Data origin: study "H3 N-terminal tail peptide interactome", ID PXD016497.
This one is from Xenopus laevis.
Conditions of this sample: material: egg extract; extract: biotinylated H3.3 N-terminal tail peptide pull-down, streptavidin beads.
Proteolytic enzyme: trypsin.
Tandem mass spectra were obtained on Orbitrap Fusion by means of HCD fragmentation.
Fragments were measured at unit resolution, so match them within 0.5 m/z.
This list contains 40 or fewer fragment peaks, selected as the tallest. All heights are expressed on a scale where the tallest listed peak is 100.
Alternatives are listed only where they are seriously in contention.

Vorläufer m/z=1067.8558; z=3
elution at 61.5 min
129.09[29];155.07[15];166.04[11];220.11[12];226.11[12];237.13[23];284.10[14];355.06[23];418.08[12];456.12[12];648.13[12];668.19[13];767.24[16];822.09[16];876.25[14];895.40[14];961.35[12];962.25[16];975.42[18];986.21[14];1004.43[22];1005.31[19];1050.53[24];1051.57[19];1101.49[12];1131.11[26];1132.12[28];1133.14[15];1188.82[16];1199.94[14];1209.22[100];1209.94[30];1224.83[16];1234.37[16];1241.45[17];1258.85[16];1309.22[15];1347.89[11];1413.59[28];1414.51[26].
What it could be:
#1 PGEATETVPAAEQELHQPQVESEGAVVAEAK (90%)
Mods: none
Calculated monoisotopic mass: 3200.5473 Da
Error: -0.5 ppm
Cleavages seen: 10 of 30
Fragment ions: y1-H2O+ = 129.09 | b2+ = 155.07 | b3+ = 284.10 | b4+ = 355.06 | y4+ = 418.08 | b5+ = 456.12 | b7-H2O+ = 668.19 | b8-H2O+ = 767.24 | b16-H2O++ = 822.09 | b17++ = 895.40 | y18++ = 961.35 | y23++ = 1209.22 | y24++ = 1258.85 | y25++ = 1309.22 | y14+ = 1413.59 | y14+ iso1 = 1414.51